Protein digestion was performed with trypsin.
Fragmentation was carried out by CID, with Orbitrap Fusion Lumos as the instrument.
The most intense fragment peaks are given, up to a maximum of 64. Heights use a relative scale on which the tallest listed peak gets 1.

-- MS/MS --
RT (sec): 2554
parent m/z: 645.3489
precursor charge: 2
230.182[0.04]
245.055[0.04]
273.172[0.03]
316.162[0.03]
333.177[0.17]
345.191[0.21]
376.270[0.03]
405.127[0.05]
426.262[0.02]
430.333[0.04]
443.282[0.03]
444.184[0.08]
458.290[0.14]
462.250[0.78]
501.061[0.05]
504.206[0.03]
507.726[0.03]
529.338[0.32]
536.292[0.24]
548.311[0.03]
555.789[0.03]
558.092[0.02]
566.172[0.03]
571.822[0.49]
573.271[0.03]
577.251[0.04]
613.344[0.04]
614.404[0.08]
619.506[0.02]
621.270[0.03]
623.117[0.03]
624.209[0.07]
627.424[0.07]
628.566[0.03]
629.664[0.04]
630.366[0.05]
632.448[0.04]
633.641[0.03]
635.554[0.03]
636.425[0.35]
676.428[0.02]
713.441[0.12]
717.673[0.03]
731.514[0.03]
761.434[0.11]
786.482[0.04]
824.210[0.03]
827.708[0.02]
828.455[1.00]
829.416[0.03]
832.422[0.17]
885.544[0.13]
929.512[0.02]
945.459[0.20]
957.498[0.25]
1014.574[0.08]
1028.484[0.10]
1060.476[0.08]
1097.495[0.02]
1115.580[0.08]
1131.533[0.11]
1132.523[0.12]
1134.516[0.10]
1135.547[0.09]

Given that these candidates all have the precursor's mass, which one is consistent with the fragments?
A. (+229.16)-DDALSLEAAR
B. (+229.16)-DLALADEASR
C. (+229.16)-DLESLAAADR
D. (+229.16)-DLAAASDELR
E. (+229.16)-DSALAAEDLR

(+229.16)-DLALADEASR, choice B.

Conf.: secure
Fragment matches: 316.16 is y3-NH3+, 333.18 is y3+, 345.19 is b1+, 458.29 is b2+, 529.34 is b3+, 577.25 is y5+, 713.44 is b5+, 828.46 is b6+, 832.42 is y8+, 929.51 is a7+, 957.50 is b7+, 1115.58 is b9+